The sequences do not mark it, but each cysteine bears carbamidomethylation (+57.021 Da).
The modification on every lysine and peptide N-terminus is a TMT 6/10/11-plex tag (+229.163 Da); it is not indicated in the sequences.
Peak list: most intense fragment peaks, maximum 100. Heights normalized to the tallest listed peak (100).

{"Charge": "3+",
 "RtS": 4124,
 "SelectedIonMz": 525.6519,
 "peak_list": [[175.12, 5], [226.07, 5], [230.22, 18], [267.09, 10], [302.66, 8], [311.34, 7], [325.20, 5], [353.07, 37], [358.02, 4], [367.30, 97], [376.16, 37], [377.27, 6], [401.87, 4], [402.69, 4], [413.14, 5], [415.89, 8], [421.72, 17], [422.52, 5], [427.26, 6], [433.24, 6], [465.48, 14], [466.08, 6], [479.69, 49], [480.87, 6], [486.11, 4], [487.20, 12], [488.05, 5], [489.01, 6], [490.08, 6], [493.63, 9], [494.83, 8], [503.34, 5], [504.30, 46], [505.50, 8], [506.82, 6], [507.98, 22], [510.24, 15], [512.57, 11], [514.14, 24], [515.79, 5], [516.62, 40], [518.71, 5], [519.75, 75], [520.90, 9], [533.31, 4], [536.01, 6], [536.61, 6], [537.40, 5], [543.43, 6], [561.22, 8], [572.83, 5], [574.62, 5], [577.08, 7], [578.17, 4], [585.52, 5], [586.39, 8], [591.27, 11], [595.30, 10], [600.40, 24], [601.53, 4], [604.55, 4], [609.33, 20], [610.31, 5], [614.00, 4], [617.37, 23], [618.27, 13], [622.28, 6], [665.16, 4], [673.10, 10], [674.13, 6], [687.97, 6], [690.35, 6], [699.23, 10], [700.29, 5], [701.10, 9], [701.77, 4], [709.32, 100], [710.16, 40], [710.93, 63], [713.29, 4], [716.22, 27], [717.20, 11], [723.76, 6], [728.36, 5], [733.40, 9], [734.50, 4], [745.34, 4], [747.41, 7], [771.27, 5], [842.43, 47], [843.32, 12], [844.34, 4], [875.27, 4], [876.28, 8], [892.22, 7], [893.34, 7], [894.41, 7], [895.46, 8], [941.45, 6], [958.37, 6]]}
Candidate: FRAEPQLQK
Confidence: 0.99
Monoisotopic mass: 1573.9346 Da
Share of listed intensity explained: 35%
Cleavages seen: 6 of 8
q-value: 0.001
Taxon: Mus musculus
Residues the ladder does not order: F1-R2, A3-E4
Assigned peaks: b2++ (267.09) | b4++ (367.30) | y1 (376.16) | y5++ (421.72) | b6++ (479.69) | y2-NH3 (487.20) | y2-NH3 isotope (488.05) | y2 (504.30) | precursor-H2O+++ (519.75) | b2 (533.31) | b3-H2O (586.39) | y3 (617.37) | b4 (733.40) | b4 isotope (734.50) | y4 (745.34) | y5 (842.43) | y5 isotope (843.32) | b6 (958.37)

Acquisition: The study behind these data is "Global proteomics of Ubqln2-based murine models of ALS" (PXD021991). Organisms in this study: Homo sapiens and Mus musculus. Recorded for this sample: material: hippocampus; tmt channels: Ubqln2 knockout and wild type littermates mixed; method: TMT10-plex SPS-MS3, Orbitrap Fusion; fraction: 12. The proteins had been digested by trypsin. Fragmentation was carried out by CID. Low-resolution MS/MS; allow 0.5 m/z on fragment masses.